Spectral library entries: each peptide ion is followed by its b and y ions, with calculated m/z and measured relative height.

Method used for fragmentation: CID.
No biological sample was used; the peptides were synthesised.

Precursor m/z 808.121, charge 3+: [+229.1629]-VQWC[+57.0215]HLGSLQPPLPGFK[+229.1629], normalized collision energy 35
339.213 | 2 y4²⁺; 376.276 | 6 y1; 457.297 | 2 b2; 470.737 | 3 b5²⁺; 492.808 | 44 y7²⁺; 523.344 | 2 y2; 527.279 | 4 b6²⁺; 555.789 | 5 b7²⁺; 580.366 | 2 y3; 599.305 | 5 b8²⁺
643.377 | 2 b3; 655.847 | 4 b9²⁺; 656.895 | 4 y10²⁺; 677.418 | 23 y4; 719.877 | 100 b10²⁺; 741.948 | 2 y12²⁺; 768.403 | 7 b11²⁺; 790.502 | 7 y5; 816.930 | 1 b12²⁺; 873.472 | 15 b13²⁺
887.555 | 10 y6; 940.466 | 4 b5; 983.532 | 4 y15²⁺; 984.608 | 53 y7; 1024.043 | 2 b16²⁺; 1053.550 | 2 b6; 1110.572 | 1 b7; 1112.667 | 2 y8; 1310.688 | 2 b9; 1438.746 | 15 b10

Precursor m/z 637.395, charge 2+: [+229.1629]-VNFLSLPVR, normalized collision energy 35
242.666 | 13 y4²⁺; 329.239 | 33 b1; 371.240 | 18 y3; 416.258 | 1 y7²⁺; 443.282 | 30 b2; 484.324 | 12 y4; 571.356 | 28 y5; 590.350 | 32 b3; 684.440 | 26 y6; 703.434 | 33 b4
790.466 | 65 b5; 831.509 | 28 y7; 903.550 | 81 b6; 945.552 | 100 y8; 1000.603 | 6 b7; 1099.671 | 32 b8

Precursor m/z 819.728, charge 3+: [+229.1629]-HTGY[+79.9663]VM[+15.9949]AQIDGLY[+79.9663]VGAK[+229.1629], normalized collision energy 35
367.229 | 2 b1; 376.276 | 43 y1; 423.720 | 3 y5²⁺; 434.202 | 6 b5²⁺; 447.313 | 16 y2; 468.277 | 2 b2; 480.262 | 5 y6²⁺; 504.334 | 72 y3; 507.720 | 10 b6²⁺; 508.773 | 9 y7²⁺
525.298 | 3 b3; 543.238 | 13 b7²⁺; 566.286 | 6 y8²⁺; 603.403 | 64 y4; 607.267 | 46 b8²⁺; 622.828 | 13 y9²⁺; 663.809 | 44 b9²⁺; 686.857 | 11 y10²⁺; 721.323 | 64 b10²⁺; 722.376 | 18 y11²⁺
749.834 | 21 b11²⁺; 768.328 | 16 b4; 795.894 | 13 y12²⁺; 806.376 | 25 b12²⁺; 845.428 | 5 y13²⁺; 846.432 | 53 y5; 867.396 | 11 b5; 927.890 | 100 b13²⁺; 959.516 | 9 y6; 966.943 | 4 y14²⁺
977.425 | 82 b14²⁺; 995.453 | 3 y15²⁺; 1005.935 | 14 b15²⁺; 1014.432 | 10 b6; 1016.538 | 30 y7; 1041.454 | 35 b16²⁺; 1045.977 | 5 y16²⁺; 1085.469 | 12 b7; 1131.565 | 31 y8; 1213.527 | 16 b8
1244.649 | 8 y9; 1326.611 | 9 b9; 1441.638 | 6 b10; 1443.745 | 3 y11

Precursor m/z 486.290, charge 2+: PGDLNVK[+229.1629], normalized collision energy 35
155.081 | 2 b2; 270.108 | 29 b3; 376.276 | 100 y1; 383.193 | 20 b4; 437.763 | 1 y6²⁺; 475.344 | 38 y2; 497.235 | 7 b5; 589.387 | 55 y3; 596.304 | 21 b6; 702.471 | 11 y4
817.498 | 6 y5; 874.520 | 6 y6

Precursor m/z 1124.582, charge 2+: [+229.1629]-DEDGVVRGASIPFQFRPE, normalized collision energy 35
345.197 | 1 b1; 474.240 | 2 b2; 589.267 | 10 b3; 676.341 | 2 y5; 713.380 | 1 b12²⁺; 745.357 | 2 b5; 823.410 | 1 y6; 830.452 | 100 y15²⁺; 844.425 | 2 b6; 850.944 | 2 b14²⁺
887.965 | 10 y16²⁺; 920.462 | 10 y7; 924.478 | 1 b15²⁺; 952.487 | 56 y17²⁺; 1000.526 | 4 b7; 1002.529 | 12 b16²⁺; 1033.547 | 2 y8; 1051.055 | 6 b17²⁺; 1191.616 | 1 y10; 1248.637 | 9 y11
1328.701 | 4 b11; 1659.897 | 8 y15

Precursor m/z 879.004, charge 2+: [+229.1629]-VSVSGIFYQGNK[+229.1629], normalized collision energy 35
329.239 | 28 b1; 376.276 | 17 y1; 416.271 | 40 b2; 490.319 | 10 y2; 515.339 | 33 b3; 547.340 | 52 y3; 602.371 | 32 b4; 659.393 | 44 b5; 671.372 | 1 y10²⁺; 675.399 | 35 y4
714.888 | 2 y11²⁺; 772.477 | 81 b6; 838.462 | 59 y5; 919.545 | 49 b7; 985.530 | 100 y6; 1082.608 | 33 b8; 1098.615 | 13 y7; 1155.636 | 56 y8; 1210.667 | 37 b9; 1242.668 | 95 y9
1267.688 | 10 b10; 1341.736 | 19 y10; 1381.731 | 21 b11; 1428.768 | 90 y11

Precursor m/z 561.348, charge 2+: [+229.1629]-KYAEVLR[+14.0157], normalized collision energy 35
189.135 | 38 y1; 301.187 | 1 y5²⁺; 302.219 | 4 y2; 361.208 | 9 b4²⁺; 401.287 | 51 y3; 410.742 | 8 b5²⁺; 467.284 | 5 b6²⁺; 521.328 | 22 b2; 530.330 | 15 y4; 592.366 | 18 b3
601.367 | 9 y5; 721.408 | 100 b4; 764.430 | 10 y6; 820.477 | 72 b5; 933.561 | 79 b6

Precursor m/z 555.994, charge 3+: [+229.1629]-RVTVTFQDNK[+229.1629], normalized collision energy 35
193.639 | 2 b1²⁺; 293.697 | 3 b3²⁺; 343.232 | 4 b4²⁺; 367.206 | 3 y4²⁺; 376.276 | 23 y1; 386.271 | 3 b1; 393.755 | 16 b5²⁺; 440.740 | 4 y5²⁺; 467.290 | 16 b6²⁺; 490.319 | 80 y2
491.264 | 21 y6²⁺; 531.319 | 65 b7²⁺; 540.798 | 33 y7²⁺; 586.387 | 2 b3; 588.832 | 100 b8²⁺; 605.346 | 60 y3; 645.854 | 32 b9²⁺; 685.456 | 7 b4; 733.404 | 24 y4; 786.503 | 11 b5
880.473 | 8 y5; 933.572 | 11 b6; 981.520 | 2 y6; 1061.630 | 2 b7; 1080.589 | 1 y7; 1176.657 | 3 b8

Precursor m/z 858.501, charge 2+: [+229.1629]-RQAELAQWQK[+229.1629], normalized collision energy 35
376.276 | 47 y1; 386.271 | 29 b1; 414.250 | 2 b5²⁺; 449.769 | 2 b6²⁺; 504.334 | 31 y2; 514.330 | 9 b2; 566.322 | 1 y7²⁺; 585.367 | 16 b3; 601.840 | 3 y8²⁺; 606.838 | 8 b8²⁺
665.869 | 8 y9²⁺; 670.867 | 17 b9²⁺; 690.414 | 61 y3; 714.410 | 100 b4; 818.472 | 43 y4; 827.494 | 59 b5; 889.509 | 53 y5; 898.531 | 32 b6; 1002.593 | 98 y6; 1026.589 | 50 b7
1131.636 | 17 y7; 1202.673 | 18 y8; 1212.669 | 26 b8; 1330.732 | 38 y9; 1340.727 | 54 b9

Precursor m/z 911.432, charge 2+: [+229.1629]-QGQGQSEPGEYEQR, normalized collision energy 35
303.178 | 7 y2; 358.229 | 10 b1; 415.250 | 4 b2; 432.220 | 4 y3; 543.309 | 11 b3; 595.283 | 24 y4; 600.330 | 6 b4; 704.310 | 3 y12²⁺; 724.326 | 2 y5; 728.389 | 19 b5
781.348 | 3 y6; 815.421 | 15 b6; 878.400 | 100 y7; 944.464 | 83 b7; 1007.443 | 6 y8; 1041.516 | 2 b8; 1094.475 | 13 y9; 1098.538 | 3 b9; 1222.533 | 2 y10; 1227.580 | 21 b10
1279.555 | 12 y11; 1390.644 | 7 b11; 1407.614 | 2 y12; 1464.635 | 15 y13; 1519.686 | 12 b12; 1647.745 | 6 b13

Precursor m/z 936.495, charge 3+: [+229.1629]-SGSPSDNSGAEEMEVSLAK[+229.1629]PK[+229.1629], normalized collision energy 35
317.202 | 2 b1; 374.224 | 2 b2; 376.276 | 7 y1; 415.797 | 3 y3²⁺; 451.315 | 4 y4²⁺; 461.256 | 17 b3; 473.328 | 58 y2; 507.857 | 3 y5²⁺; 551.373 | 9 y6²⁺; 600.908 | 9 y7²⁺
645.341 | 5 b5; 665.429 | 9 y8²⁺; 730.949 | 9 y9²⁺; 760.367 | 38 b6; 795.470 | 10 y10²⁺; 830.586 | 16 y3; 859.992 | 3 y11²⁺; 874.410 | 9 b7; 895.510 | 2 y12²⁺; 901.624 | 30 y4
924.021 | 4 y13²⁺; 961.442 | 7 b8; 967.537 | 3 y14²⁺; 1014.708 | 10 y5; 1018.464 | 5 b9; 1024.559 | 30 y15²⁺; 1082.072 | 2 y16²⁺; 1089.501 | 12 b10; 1101.740 | 27 y6; 1125.588 | 1 y17²⁺
1168.078 | 100 b19²⁺; 1174.114 | 15 y18²⁺; 1200.808 | 10 y7; 1217.630 | 2 y19²⁺; 1218.544 | 12 b11; 1246.141 | 4 y20²⁺; 1329.851 | 6 y8; 1347.586 | 10 b12; 1460.891 | 3 y9; 1478.627 | 3 b13
1589.934 | 2 y10; 1607.669 | 5 b14; 1706.738 | 3 b15; 1977.891 | 2 b18